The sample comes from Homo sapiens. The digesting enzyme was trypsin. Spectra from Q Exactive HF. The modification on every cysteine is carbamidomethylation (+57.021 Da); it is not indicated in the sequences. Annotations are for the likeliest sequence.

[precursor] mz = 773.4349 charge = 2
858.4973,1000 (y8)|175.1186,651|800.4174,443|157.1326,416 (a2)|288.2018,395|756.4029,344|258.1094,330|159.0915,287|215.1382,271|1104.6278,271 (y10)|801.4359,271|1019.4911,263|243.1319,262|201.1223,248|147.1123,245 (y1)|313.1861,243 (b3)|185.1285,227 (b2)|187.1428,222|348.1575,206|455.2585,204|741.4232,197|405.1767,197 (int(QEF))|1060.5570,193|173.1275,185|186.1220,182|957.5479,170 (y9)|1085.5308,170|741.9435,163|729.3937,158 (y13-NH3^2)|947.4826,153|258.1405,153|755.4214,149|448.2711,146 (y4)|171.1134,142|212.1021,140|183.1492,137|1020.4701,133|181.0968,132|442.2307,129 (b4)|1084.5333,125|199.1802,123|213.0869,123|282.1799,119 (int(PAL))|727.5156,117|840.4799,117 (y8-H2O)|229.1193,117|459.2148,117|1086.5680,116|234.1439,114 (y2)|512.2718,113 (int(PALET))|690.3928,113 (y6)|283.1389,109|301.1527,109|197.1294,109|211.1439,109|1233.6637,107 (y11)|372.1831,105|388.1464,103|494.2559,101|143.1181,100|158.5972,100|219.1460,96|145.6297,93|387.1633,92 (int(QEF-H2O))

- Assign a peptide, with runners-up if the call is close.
  AIQEFVPALETLSK
Confidence in the match: fairly high

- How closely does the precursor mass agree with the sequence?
  With a calculated m/z of 773.4298, the error comes to +6.6 ppm.

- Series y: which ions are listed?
  y1, y2, y4, y6, y8, y9, y10 and y11.

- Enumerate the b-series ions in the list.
  b2, b3 and b4.